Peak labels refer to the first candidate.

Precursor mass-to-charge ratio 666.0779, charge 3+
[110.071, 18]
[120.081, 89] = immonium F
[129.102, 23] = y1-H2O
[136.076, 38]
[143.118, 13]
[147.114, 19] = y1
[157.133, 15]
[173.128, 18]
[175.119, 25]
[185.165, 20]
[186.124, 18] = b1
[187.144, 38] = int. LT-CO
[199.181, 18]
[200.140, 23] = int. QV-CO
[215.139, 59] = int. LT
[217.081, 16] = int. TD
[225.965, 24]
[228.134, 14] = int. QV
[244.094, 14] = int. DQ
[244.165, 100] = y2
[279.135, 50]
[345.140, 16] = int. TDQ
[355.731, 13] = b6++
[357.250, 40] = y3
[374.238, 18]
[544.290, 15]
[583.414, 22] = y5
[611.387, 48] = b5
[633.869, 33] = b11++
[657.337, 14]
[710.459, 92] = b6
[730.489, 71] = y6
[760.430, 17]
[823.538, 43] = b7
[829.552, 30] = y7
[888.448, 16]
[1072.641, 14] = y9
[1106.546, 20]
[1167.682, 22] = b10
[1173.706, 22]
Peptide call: (+57.02)-KIIQAVLTDQVFLLLPK, probability 0.70 / K(+57.02)IIQAVLTDQVFLLLPK, probability 0.15
The peaks do not settle the modification site.
Measured neutral mass: 1995.212 Da

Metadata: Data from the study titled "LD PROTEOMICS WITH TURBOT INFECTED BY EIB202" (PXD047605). The sample analysed here came from Scophthalmus maximus. Experimental condition: material: liver lipid droplets; time: 48 hours post-injection; treatment: PBS injection (control). The protein sample was treated with trypsin for digestion. Fragment spectra were generated by HCD and measured on Q Exactive HF.